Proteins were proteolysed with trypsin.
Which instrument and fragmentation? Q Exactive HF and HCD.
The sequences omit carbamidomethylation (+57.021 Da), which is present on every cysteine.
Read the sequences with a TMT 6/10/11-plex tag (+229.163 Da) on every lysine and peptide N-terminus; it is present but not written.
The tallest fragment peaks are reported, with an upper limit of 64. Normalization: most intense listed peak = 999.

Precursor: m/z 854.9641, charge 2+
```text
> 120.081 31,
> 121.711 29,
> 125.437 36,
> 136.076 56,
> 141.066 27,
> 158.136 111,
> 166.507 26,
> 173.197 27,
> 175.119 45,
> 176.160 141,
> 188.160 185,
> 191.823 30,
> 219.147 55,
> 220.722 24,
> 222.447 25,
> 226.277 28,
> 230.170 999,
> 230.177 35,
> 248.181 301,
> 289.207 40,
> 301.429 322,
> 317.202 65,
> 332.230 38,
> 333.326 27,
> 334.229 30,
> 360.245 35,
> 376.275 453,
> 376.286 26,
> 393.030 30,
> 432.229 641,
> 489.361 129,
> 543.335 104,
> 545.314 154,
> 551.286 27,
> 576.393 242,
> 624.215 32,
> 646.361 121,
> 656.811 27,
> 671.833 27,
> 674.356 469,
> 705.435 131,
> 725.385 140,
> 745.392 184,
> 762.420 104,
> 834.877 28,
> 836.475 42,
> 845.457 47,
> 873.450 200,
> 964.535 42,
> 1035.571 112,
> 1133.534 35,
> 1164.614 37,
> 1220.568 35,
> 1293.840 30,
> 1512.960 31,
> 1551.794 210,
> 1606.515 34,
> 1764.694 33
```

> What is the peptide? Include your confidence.
  SDLEAQMESLK - 99%

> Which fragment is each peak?
230.170	whole tag
289.207	a(1)
317.202	b(1)
376.275	y(1)
432.229	b(2)
489.361	y(2)
545.314	b(3)
576.393	y(3)
646.361	a(4)
674.356	b(4)
705.435	y(4)
745.392	b(5)
836.475	y(5)
845.457	a(6)
873.450	b(6)
964.535	y(6)
1035.571	y(7)
1133.534	b(8)
1164.614	y(8)
1220.568	b(9)

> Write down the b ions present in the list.
b1, b2, b3, b4, b5, b6, b8 and b9.

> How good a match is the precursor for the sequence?
Compared with the calculated m/z (854.9632), the error amounts to +1.0 ppm.